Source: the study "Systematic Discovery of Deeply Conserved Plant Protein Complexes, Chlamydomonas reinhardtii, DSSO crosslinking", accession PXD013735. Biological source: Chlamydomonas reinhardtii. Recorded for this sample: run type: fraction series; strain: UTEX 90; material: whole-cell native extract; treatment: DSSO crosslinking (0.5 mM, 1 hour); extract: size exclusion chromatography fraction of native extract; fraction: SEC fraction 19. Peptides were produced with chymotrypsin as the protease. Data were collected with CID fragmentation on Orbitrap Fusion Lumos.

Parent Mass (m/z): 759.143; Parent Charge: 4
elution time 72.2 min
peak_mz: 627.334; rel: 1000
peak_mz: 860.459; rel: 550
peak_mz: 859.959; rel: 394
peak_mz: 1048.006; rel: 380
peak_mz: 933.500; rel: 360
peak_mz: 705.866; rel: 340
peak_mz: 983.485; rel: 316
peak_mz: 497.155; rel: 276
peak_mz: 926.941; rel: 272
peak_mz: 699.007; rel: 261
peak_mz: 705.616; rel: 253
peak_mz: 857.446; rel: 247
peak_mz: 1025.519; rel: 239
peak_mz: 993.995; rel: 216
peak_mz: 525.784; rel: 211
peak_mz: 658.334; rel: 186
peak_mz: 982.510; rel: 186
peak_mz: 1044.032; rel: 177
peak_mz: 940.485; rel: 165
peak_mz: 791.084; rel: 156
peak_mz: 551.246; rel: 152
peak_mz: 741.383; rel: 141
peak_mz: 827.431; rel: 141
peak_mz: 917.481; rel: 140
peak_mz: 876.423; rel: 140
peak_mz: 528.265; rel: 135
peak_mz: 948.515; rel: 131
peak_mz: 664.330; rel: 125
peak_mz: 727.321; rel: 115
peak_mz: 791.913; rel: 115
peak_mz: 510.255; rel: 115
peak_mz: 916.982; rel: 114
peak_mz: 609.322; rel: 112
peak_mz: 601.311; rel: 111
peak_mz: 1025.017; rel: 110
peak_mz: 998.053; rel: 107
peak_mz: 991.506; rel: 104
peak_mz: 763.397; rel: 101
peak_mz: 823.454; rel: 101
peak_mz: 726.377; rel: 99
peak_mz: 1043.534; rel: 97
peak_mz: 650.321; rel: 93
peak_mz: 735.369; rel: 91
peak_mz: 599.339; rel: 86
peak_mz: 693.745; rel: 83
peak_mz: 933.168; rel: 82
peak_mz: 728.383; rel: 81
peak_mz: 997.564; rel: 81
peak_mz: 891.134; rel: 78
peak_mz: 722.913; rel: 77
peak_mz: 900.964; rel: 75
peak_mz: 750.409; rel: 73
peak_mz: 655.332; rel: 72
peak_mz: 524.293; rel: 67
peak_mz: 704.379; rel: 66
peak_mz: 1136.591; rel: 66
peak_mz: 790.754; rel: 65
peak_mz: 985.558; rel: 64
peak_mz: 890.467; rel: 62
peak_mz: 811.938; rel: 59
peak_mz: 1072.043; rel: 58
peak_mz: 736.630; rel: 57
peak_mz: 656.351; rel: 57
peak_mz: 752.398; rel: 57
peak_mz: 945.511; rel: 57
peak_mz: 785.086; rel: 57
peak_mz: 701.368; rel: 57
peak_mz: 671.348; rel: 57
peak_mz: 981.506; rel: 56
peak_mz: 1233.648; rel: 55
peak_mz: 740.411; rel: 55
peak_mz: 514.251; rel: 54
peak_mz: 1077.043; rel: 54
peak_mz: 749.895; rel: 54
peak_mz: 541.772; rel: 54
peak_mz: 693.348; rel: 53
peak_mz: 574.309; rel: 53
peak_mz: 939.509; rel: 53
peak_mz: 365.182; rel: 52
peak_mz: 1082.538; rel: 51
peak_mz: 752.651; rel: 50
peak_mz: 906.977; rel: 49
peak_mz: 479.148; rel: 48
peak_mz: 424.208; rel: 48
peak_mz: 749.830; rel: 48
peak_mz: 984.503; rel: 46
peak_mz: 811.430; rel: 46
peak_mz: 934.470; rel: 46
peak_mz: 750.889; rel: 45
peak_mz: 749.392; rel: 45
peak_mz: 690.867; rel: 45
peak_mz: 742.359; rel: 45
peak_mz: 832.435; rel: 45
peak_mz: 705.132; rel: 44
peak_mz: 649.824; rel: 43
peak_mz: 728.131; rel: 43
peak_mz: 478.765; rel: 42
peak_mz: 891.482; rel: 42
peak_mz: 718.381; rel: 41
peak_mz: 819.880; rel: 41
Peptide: SNAIRESVKSENPGIAFGEVGKVIGEKW(diox)
Probability: 90%
Formula: C133H213N37O44
Explained intensity: 37%
Bonds covered: 19 of 27
Protein: Uncharacterized protein (CHLRE_06g261450v5, A8HXE1)
Residues: 72-99
Residues the ladder does not order: S1-E6, S7-V8, G18-E19, G25-E26
Peak labels: 860.459 y16^2+ isotope, 859.959 y16^2+, 857.446 b8, 1025.519 y19^2+ isotope, 993.995 b19^2+, 658.334 b12^2+, 1044.032 b20^2+ isotope, 791.084 b23^3+ isotope, 551.246 y4, 827.431 b16^2+, 917.481 y17^2+ isotope, 948.515 y8, 664.330 y5, 791.913 b15^2+, 916.982 y17^2+, 601.311 b11^2+, 1025.017 y19^2+, 763.397 y6, 726.377 y13^2+, 1043.534 b20^2+, 735.369 b14^2+, 933.168 b27^3+, 900.964 b17^2+, 524.293 y9^2+, 790.754 b23^3+, 890.467 b26^3+, 811.938 y15^2+ isotope, 1072.043 b21^2+, 671.348 b6, 981.506 y18^2+, 1233.648 y11, 365.182 y2, 811.430 y15^2+, 690.867 y12^2+, 649.824 b12-17^2+